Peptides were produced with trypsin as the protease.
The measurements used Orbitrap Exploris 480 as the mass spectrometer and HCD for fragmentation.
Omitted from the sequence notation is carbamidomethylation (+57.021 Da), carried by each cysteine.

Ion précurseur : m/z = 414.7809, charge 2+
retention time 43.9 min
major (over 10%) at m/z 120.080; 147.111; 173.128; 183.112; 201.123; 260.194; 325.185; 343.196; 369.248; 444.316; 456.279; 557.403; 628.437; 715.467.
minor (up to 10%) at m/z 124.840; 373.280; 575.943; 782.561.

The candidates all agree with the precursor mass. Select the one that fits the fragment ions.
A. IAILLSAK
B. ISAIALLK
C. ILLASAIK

Final answer: B, ISAIALLK. Count of matched b and y ions: 2 for A, 9 for B and 3 for C.

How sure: very high, 99%
Identified fragments: 147.111 y1 | 260.194 y2 | 373.280 y3 | 444.316 y4 | 557.403 y5 | 628.437 y6 | 715.467 y7 | 201.123 b2 | 456.279 b5 | 183.112 b2-H2O | 173.128 a2 | 343.196 int(SAIA) | 369.248 int(AIAL)